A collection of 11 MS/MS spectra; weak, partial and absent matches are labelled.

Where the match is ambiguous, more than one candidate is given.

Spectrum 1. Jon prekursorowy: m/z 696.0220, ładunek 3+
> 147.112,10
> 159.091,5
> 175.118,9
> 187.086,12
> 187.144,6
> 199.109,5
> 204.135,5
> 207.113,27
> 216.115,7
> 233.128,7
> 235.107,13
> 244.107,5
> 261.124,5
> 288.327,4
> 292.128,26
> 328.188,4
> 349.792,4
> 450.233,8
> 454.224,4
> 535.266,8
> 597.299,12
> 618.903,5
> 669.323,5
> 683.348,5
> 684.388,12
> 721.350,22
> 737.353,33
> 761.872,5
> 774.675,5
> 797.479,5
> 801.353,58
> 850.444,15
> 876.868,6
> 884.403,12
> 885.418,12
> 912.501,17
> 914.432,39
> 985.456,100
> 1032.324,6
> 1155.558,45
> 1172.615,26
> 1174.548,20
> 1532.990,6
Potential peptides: {"VEKDVILDPYLGM[+15.9949]FSTSR": 0.90}
Modified residues: oxidation on M13 | Explained intensity: 41% | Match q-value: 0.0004 | Taxon: Flavobacterium johnsoniae
Labelled peaks:
> 147.112,10 "unknown"
> 159.091,5 "unknown"
> 175.118,9 "y1"
> 187.086,12 "unknown"
> 187.144,6 "unknown"
> 199.109,5 "unknown"
> 204.135,5 "unknown"
> 207.113,27 "unknown"
> 216.115,7 "unknown"
> 233.128,7 "unknown"
> 235.107,13 "unknown"
> 244.107,5 "unknown"
> 261.124,5 "unknown"
> 288.327,4 "unknown"
> 292.128,26 "unknown"
> 328.188,4 "int. DVI"
> 349.792,4 "unknown"
> 450.233,8 "y4"
> 454.224,4 "b4-H2O"
> 535.266,8 "unknown"
> 597.299,12 "y5"
> 618.903,5 "unknown"
> 669.323,5 "unknown"
> 683.348,5 "unknown"
> 684.388,12 "b6"
> 721.350,22 "unknown"
> 737.353,33 "y7-CH4SO"
> 761.872,5 "unknown"
> 774.675,5 "unknown"
> 797.479,5 "b7"
> 801.353,58 "y7"
> 850.444,15 "y8-CH4SO"
> 876.868,6 "unknown"
> 884.403,12 "unknown"
> 885.418,12 "unknown"
> 912.501,17 "b8"
> 914.432,39 "y8"
> 985.456,100 "unknown"
> 1032.324,6 "unknown"
> 1155.558,45 "unknown"
> 1172.615,26 "b10"
> 1174.548,20 "y10"
> 1532.990,6 "unknown"

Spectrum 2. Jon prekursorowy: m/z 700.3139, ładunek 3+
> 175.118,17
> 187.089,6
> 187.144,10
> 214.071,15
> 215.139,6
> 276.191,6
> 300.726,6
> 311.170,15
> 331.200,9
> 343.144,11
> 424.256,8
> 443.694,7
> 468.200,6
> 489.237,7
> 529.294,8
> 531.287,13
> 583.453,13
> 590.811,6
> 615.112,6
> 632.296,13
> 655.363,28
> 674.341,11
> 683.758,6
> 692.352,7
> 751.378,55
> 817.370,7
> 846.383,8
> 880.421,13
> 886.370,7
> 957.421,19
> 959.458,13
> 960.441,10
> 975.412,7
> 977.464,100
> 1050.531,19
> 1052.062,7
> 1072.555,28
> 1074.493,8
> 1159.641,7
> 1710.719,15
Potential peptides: {"WYDQREM[+15.9949]PDVPQESFR": 0.60}
Labelled peaks:
> 175.118,17 "y1"
> 187.089,6 "unknown"
> 187.144,10 "unknown"
> 214.071,15 "unknown"
> 215.139,6 "unknown"
> 276.191,6 "unknown"
> 300.726,6 "unknown"
> 311.170,15 "unknown"
> 331.200,9 "unknown"
> 343.144,11 "unknown"
> 424.256,8 "unknown"
> 443.694,7 "unknown"
> 468.200,6 "unknown"
> 489.237,7 "y8²⁺"
> 529.294,8 "unknown"
> 531.287,13 "unknown"
> 583.453,13 "unknown"
> 590.811,6 "unknown"
> 615.112,6 "unknown"
> 632.296,13 "unknown"
> 655.363,28 "unknown"
> 674.341,11 "unknown"
> 683.758,6 "unknown"
> 692.352,7 "unknown"
> 751.378,55 "unknown"
> 817.370,7 "unknown"
> 846.383,8 "unknown"
> 880.421,13 "unknown"
> 886.370,7 "unknown"
> 957.421,19 "unknown"
> 959.458,13 "y8-H2O"
> 960.441,10 "y8-NH3"
> 975.412,7 "unknown"
> 977.464,100 "y8"
> 1050.531,19 "unknown"
> 1052.062,7 "unknown"
> 1072.555,28 "unknown"
> 1074.493,8 "unknown"
> 1159.641,7 "unknown"
> 1710.719,15 "unknown"

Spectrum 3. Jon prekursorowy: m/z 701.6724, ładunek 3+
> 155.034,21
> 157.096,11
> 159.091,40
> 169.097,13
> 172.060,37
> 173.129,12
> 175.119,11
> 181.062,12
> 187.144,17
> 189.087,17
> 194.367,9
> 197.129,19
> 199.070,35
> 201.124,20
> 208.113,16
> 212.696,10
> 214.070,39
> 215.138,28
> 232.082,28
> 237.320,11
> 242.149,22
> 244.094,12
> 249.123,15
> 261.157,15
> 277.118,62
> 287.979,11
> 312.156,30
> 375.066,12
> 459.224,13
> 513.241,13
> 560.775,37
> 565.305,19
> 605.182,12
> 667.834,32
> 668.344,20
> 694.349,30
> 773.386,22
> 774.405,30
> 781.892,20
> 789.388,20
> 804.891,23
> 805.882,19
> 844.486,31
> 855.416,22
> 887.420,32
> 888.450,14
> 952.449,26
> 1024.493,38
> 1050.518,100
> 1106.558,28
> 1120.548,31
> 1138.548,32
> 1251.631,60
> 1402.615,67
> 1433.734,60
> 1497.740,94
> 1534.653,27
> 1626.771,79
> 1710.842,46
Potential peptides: {"ESLFEVM[+15.9949]LNSDKENYIR": 0.99}
Modified residues: oxidation on M7 | Explained intensity: 38% | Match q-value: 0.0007 | Taxon: Flavobacterium johnsoniae
Labelled peaks:
> 155.034,21 "unknown"
> 157.096,11 "unknown"
> 159.091,40 "unknown"
> 169.097,13 "unknown"
> 172.060,37 "unknown"
> 173.129,12 "unknown"
> 175.119,11 "y1"
> 181.062,12 "unknown"
> 187.144,17 "unknown"
> 189.087,17 "a2"
> 194.367,9 "unknown"
> 197.129,19 "unknown"
> 199.070,35 "b2-H2O"
> 201.124,20 "unknown"
> 208.113,16 "unknown"
> 212.696,10 "unknown"
> 214.070,39 "unknown"
> 215.138,28 "unknown"
> 232.082,28 "unknown"
> 237.320,11 "unknown"
> 242.149,22 "unknown"
> 244.094,12 "unknown"
> 249.123,15 "unknown"
> 261.157,15 "unknown"
> 277.118,62 "unknown"
> 287.979,11 "unknown"
> 312.156,30 "b3-H2O"
> 375.066,12 "unknown"
> 459.224,13 "b4-H2O"
> 513.241,13 "unknown"
> 560.775,37 "y9-H2O²⁺"
> 565.305,19 "y4"
> 605.182,12 "unknown"
> 667.834,32 "unknown"
> 668.344,20 "unknown"
> 694.349,30 "y5"
> 773.386,22 "unknown"
> 774.405,30 "unknown"
> 781.892,20 "unknown"
> 789.388,20 "unknown"
> 804.891,23 "y13-H2O²⁺"
> 805.882,19 "unknown"
> 844.486,31 "unknown"
> 855.416,22 "unknown"
> 887.420,32 "y14²⁺"
> 888.450,14 "unknown"
> 952.449,26 "unknown"
> 1024.493,38 "y8"
> 1050.518,100 "unknown"
> 1106.558,28 "unknown"
> 1120.548,31 "y9-H2O"
> 1138.548,32 "y9"
> 1251.631,60 "y10"
> 1402.615,67 "unknown"
> 1433.734,60 "y12-CH4SO"
> 1497.740,94 "y12"
> 1534.653,27 "unknown"
> 1626.771,79 "y13"
> 1710.842,46 "unknown"

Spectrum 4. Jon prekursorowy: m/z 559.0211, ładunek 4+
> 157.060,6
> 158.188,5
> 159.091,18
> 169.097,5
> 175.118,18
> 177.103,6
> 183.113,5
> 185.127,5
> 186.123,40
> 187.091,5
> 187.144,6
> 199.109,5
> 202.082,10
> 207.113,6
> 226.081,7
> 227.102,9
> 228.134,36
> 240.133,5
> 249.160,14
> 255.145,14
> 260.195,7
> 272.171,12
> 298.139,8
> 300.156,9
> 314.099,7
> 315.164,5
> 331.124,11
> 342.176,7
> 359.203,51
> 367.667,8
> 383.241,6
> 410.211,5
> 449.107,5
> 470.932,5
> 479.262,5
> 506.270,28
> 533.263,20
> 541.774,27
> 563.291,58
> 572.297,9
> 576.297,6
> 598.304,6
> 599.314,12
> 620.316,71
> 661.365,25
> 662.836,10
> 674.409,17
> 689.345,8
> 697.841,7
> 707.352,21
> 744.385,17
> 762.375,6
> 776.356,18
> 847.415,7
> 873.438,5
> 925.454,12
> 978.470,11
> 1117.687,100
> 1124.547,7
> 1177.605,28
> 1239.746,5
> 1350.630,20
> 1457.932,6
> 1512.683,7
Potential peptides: {"QNKENHIFALESDSGGFSPR": 0.99}
Modified residues: none | Explained intensity: 45% | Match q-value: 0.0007 | Taxon: Flavobacterium johnsoniae
Labelled peaks:
> 157.060,6 "unknown"
> 158.188,5 "unknown"
> 159.091,18 "unknown"
> 169.097,5 "unknown"
> 175.118,18 "y1"
> 177.103,6 "b3-H2O²⁺"
> 183.113,5 "unknown"
> 185.127,5 "int. AL"
> 186.123,40 "unknown"
> 187.091,5 "unknown"
> 187.144,6 "unknown"
> 199.109,5 "unknown"
> 202.082,10 "int. SGG"
> 207.113,6 "unknown"
> 226.081,7 "b2-NH3"
> 227.102,9 "unknown"
> 228.134,36 "unknown"
> 240.133,5 "unknown"
> 249.160,14 "unknown"
> 255.145,14 "y2-NH3"
> 260.195,7 "unknown"
> 272.171,12 "y2"
> 298.139,8 "unknown"
> 300.156,9 "unknown"
> 314.099,7 "unknown"
> 315.164,5 "unknown"
> 331.124,11 "unknown"
> 342.176,7 "y3-NH3"
> 359.203,51 "y3"
> 367.667,8 "b6-NH3²⁺"
> 383.241,6 "unknown"
> 410.211,5 "unknown"
> 449.107,5 "unknown"
> 470.932,5 "unknown"
> 479.262,5 "unknown"
> 506.270,28 "y4"
> 533.263,20 "b9-NH3²⁺"
> 541.774,27 "b9²⁺"
> 563.291,58 "y5"
> 572.297,9 "unknown"
> 576.297,6 "unknown"
> 598.304,6 "b10²⁺"
> 599.314,12 "unknown"
> 620.316,71 "y6"
> 661.365,25 "unknown"
> 662.836,10 "b11²⁺"
> 674.409,17 "unknown"
> 689.345,8 "y7-H2O"
> 697.841,7 "b12-NH3²⁺"
> 707.352,21 "y7"
> 744.385,17 "unknown"
> 762.375,6 "unknown"
> 776.356,18 "unknown"
> 847.415,7 "b7-NH3"
> 873.438,5 "unknown"
> 925.454,12 "unknown"
> 978.470,11 "unknown"
> 1117.687,100 "unknown"
> 1124.547,7 "unknown"
> 1177.605,28 "b10-H2O"
> 1239.746,5 "unknown"
> 1350.630,20 "unknown"
> 1457.932,6 "unknown"
> 1512.683,7 "unknown"

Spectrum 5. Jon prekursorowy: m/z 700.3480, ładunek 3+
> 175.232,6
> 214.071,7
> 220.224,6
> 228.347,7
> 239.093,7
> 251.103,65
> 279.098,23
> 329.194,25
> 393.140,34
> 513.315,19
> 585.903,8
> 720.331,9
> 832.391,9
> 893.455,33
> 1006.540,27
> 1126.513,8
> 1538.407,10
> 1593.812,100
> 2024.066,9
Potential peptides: {"DYNIPTQNFLGHADIAPGR": 0.90}
Modified residues: none | Explained intensity: 81% | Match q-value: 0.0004
Labelled peaks:
> 175.232,6 "unknown"
> 214.071,7 "unknown"
> 220.224,6 "unknown"
> 228.347,7 "unknown"
> 239.093,7 "unknown"
> 251.103,65 "a2"
> 279.098,23 "b2"
> 329.194,25 "y3"
> 393.140,34 "b3"
> 513.315,19 "y5"
> 585.903,8 "unknown"
> 720.331,9 "unknown"
> 832.391,9 "b7"
> 893.455,33 "y9"
> 1006.540,27 "y10"
> 1126.513,8 "unknown"
> 1538.407,10 "unknown"
> 1593.812,100 "y15"
> 2024.066,9 "unknown"

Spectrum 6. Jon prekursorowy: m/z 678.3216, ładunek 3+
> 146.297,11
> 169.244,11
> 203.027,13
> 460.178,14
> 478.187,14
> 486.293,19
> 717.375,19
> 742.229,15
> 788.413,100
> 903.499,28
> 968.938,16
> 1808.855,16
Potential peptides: {"EFNTYFDNTLAGSSPIEK": 0.60}
Labelled peaks:
> 146.297,11 "unknown"
> 169.244,11 "unknown"
> 203.027,13 "unknown"
> 460.178,14 "unknown"
> 478.187,14 "unknown"
> 486.293,19 "y4"
> 717.375,19 "y7"
> 742.229,15 "unknown"
> 788.413,100 "y8"
> 903.499,28 "unknown"
> 968.938,16 "unknown"
> 1808.855,16 "unknown"

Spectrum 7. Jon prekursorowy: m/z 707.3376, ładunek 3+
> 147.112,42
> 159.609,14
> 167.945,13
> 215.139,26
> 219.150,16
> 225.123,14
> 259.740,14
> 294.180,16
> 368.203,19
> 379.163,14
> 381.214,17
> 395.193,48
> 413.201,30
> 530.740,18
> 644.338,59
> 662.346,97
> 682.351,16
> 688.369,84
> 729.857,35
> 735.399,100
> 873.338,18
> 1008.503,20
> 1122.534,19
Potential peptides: {"FVM[+15.9949]EFSLQNDGTPTYNLK": 0.90}
Modified residues: oxidation on M3 | Explained intensity: 31% | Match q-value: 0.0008
Labelled peaks:
> 147.112,42 "y1"
> 159.609,14 "unknown"
> 167.945,13 "unknown"
> 215.139,26 "unknown"
> 219.150,16 "a2"
> 225.123,14 "unknown"
> 259.740,14 "unknown"
> 294.180,16 "unknown"
> 368.203,19 "y6²⁺"
> 379.163,14 "unknown"
> 381.214,17 "unknown"
> 395.193,48 "unknown"
> 413.201,30 "unknown"
> 530.740,18 "unknown"
> 644.338,59 "unknown"
> 662.346,97 "unknown"
> 682.351,16 "y12²⁺"
> 688.369,84 "unknown"
> 729.857,35 "unknown"
> 735.399,100 "y6"
> 873.338,18 "unknown"
> 1008.503,20 "y9"
> 1122.534,19 "y10"

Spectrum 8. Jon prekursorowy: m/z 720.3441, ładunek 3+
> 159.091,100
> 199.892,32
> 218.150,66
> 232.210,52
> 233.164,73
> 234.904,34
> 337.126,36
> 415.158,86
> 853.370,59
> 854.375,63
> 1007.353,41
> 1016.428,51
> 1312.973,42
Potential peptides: {"FLSDNGILPWYIEDMM[+15.9949]AK": 0.30, "FLSDNGILPWYIEDM[+15.9949]MAK": 0.30}
The site of the modification is ambiguous.
Labelled peaks (first sequence):
> 159.091,100 "Imm-W"
> 199.892,32 "unknown"
> 218.150,66 "y2"
> 232.210,52 "unknown"
> 233.164,73 "a2"
> 234.904,34 "unknown"
> 337.126,36 "unknown"
> 415.158,86 "unknown"
> 853.370,59 "y7"
> 854.375,63 "y7 iso1"
> 1007.353,41 "unknown"
> 1016.428,51 "y8"
> 1312.973,42 "unknown"

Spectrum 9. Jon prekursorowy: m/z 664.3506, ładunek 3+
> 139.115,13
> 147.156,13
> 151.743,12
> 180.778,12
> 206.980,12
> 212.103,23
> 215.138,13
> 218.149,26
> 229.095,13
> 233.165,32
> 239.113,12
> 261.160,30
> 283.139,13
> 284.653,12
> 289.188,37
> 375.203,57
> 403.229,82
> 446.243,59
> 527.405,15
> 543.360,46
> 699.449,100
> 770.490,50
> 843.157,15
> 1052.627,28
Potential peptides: {"FLQGTSM[+15.9949]ASPNAAGVAALIR": 0.80, "YLQGTSMASPNAAGVAALIR": 0.10}
Different peptides fit this precursor.
Labelled peaks (first sequence):
> 139.115,13 "unknown"
> 147.156,13 "unknown"
> 151.743,12 "unknown"
> 180.778,12 "unknown"
> 206.980,12 "unknown"
> 212.103,23 "int. PN"
> 215.138,13 "unknown"
> 218.149,26 "unknown"
> 229.095,13 "unknown"
> 233.165,32 "a2"
> 239.113,12 "unknown"
> 261.160,30 "b2"
> 283.139,13 "int. PNA"
> 284.653,12 "unknown"
> 289.188,37 "unknown"
> 375.203,57 "unknown"
> 403.229,82 "unknown"
> 446.243,59 "b4"
> 527.405,15 "unknown"
> 543.360,46 "y5"
> 699.449,100 "y7"
> 770.490,50 "y8"
> 843.157,15 "unknown"
> 1052.627,28 "y11"

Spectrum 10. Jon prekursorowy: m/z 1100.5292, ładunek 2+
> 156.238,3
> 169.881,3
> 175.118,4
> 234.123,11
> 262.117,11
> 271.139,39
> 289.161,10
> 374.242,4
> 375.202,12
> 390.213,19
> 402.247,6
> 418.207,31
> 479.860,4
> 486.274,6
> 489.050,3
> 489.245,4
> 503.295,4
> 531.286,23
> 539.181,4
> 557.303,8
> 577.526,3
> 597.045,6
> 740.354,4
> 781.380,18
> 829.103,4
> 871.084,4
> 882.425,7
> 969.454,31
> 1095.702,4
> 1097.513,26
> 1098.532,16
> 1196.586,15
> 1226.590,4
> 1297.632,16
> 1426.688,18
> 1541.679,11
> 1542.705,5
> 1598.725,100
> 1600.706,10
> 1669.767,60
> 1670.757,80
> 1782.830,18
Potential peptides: {"GVNFIAGDETVQSTSYEINR": 0.99}
Modified residues: none | Explained intensity: 85% | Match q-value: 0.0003 | Taxon: Flavobacterium johnsoniae
Labelled peaks:
> 156.238,3 "unknown"
> 169.881,3 "unknown"
> 175.118,4 "y1"
> 234.123,11 "int. NF-CO"
> 262.117,11 "int. NF"
> 271.139,39 "b3"
> 289.161,10 "y2"
> 374.242,4 "unknown"
> 375.202,12 "int. NFI"
> 390.213,19 "a4"
> 402.247,6 "y3"
> 418.207,31 "b4"
> 479.860,4 "unknown"
> 486.274,6 "unknown"
> 489.050,3 "unknown"
> 489.245,4 "unknown"
> 503.295,4 "a5"
> 531.286,23 "b5"
> 539.181,4 "unknown"
> 557.303,8 "unknown"
> 577.526,3 "unknown"
> 597.045,6 "unknown"
> 740.354,4 "unknown"
> 781.380,18 "y6"
> 829.103,4 "unknown"
> 871.084,4 "unknown"
> 882.425,7 "y7"
> 969.454,31 "y8"
> 1095.702,4 "unknown"
> 1097.513,26 "y9"
> 1098.532,16 "unknown"
> 1196.586,15 "y10"
> 1226.590,4 "unknown"
> 1297.632,16 "y11"
> 1426.688,18 "y12"
> 1541.679,11 "y13"
> 1542.705,5 "unknown"
> 1598.725,100 "y14"
> 1600.706,10 "unknown"
> 1669.767,60 "b16"
> 1670.757,80 "b16 iso1"
> 1782.830,18 "y16"

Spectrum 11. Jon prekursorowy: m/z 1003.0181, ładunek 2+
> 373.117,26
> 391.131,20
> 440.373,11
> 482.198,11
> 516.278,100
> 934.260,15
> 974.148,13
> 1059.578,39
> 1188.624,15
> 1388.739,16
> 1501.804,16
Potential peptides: {"ENM[+15.9949]ILTVEPGIYIPANSK": 0.90}
Modified residues: oxidation on M3 | Explained intensity: 82% | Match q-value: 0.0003 | Taxon: Flavobacterium johnsoniae
Labelled peaks:
> 373.117,26 "b3-H2O"
> 391.131,20 "b3"
> 440.373,11 "unknown"
> 482.198,11 "unknown"
> 516.278,100 "y5"
> 934.260,15 "unknown"
> 974.148,13 "unknown"
> 1059.578,39 "y10"
> 1188.624,15 "y11"
> 1388.739,16 "y13"
> 1501.804,16 "y14"

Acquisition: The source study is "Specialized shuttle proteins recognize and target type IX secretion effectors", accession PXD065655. The biological source of the sample is Flavobacterium johnsoniae. Proteolytic enzyme: trypsin. The instrument used was Q Exactive Plus. Note that fragments of known charge are reported as if singly charged.